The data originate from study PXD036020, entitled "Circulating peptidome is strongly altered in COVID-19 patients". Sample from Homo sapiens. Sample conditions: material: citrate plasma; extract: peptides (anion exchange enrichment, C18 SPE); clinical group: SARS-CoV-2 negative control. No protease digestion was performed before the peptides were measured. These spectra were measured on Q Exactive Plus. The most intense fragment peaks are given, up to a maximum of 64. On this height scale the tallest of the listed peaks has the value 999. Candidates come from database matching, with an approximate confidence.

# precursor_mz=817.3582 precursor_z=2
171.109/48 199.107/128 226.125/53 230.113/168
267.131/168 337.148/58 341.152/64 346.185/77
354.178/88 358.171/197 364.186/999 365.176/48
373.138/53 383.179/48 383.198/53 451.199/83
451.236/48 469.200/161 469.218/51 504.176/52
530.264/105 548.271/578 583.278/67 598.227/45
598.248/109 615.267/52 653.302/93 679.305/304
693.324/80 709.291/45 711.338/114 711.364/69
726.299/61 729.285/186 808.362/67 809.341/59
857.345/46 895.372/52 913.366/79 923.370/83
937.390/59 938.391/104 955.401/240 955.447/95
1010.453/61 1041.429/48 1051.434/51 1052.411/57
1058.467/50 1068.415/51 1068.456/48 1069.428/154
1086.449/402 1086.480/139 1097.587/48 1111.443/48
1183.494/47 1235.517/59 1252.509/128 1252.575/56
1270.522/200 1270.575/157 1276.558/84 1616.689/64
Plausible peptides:
1) TQQPQQDEMPSPTF (99%)
Modifications: none
Elemental formula: C69H104N18O26S
Theoretical neutral mass: 1632.7090 Da
Cleavages seen: 10 of 13
Stretches of unproven order: T1-Q2, P4-Q5, T13-F14
Ion assignments:
- 199.107: internal-PT
- 230.113: b2
- 267.131: y2
- 341.152: b3-NH3
- 354.178: internal-QQP
- 358.171: b3
- 364.186: y3
- 469.200: internal-PQQD
- 504.176: internal-QDEM
- 530.264: y5-H2O
- 548.271: y5
- 583.278: b5
- 679.305: y6
- 693.324: b6-H2O
- 711.338: b6
- 729.285: internal-PQQDEM
- 808.362: y7
- 809.341: b7-NH3
- 923.370: y8
- 937.390: b8-H2O
- 938.391: b8-NH3
- 955.401: b8
- 1051.434: y9
- 1068.456: b9-H2O
- 1069.428: b9-NH3
- 1086.449: b9
- 1183.494: b10
- 1252.509: b11-H2O
- 1270.522: b11
- 1276.558: y11